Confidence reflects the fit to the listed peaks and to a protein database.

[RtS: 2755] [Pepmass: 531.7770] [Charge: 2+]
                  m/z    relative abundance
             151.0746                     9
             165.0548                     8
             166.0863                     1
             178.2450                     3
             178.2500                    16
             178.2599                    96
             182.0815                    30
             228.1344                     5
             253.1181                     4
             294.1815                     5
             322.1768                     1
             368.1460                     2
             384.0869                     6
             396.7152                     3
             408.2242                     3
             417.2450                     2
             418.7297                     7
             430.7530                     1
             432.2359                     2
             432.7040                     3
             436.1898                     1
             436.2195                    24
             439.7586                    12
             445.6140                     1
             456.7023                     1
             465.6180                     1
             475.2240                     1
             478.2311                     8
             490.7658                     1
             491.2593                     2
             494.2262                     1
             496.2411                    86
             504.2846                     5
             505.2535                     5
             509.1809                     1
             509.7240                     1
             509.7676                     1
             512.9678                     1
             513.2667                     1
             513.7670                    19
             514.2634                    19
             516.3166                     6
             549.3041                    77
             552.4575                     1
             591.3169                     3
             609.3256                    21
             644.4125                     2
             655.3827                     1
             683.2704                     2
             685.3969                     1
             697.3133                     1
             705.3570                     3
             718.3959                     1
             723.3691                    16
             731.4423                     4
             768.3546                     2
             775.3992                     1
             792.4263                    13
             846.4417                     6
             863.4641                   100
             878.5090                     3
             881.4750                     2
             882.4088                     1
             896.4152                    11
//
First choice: EPLNIKDAY
Assignment confidence: very high, 99%
Modifications: none
Formula: C48H75N11O16
Mass error: +0.1 ppm
Bond coverage: 7 of 8
Precursor neutral mass: 1061.539 Da
Stretches of unproven order: E1-P2
Peak identities:
- b8-H2O, 863.4641
- y4, 496.2411
- b5-H2O, 549.3041
- y1, 182.0815
- b4-H2O, 436.2195
- y5, 609.3256
- y6, 723.3691
- b7-H2O, 792.4263
- y4-H2O, 478.2311
- y7^2+, 418.7297
- internal LN, 228.1344
- y2, 253.1181
- b7-H2O^2+, 396.7152
- y6-H2O, 705.3570
- y5-H2O, 591.3169
- y3, 368.1460
- b8, 881.4750
- b8-H2O^2+, 432.2359
- b3-H2O, 322.1768

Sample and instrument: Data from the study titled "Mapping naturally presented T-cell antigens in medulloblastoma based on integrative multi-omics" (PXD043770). Biological source: Homo sapiens. Recorded for this sample: material: brain tumor tissue; clinical group: medulloblastoma; extract: HLA class I immunoprecipitation (W6/32). Protease: none. Run on Orbitrap Fusion Lumos, fragmented with CID.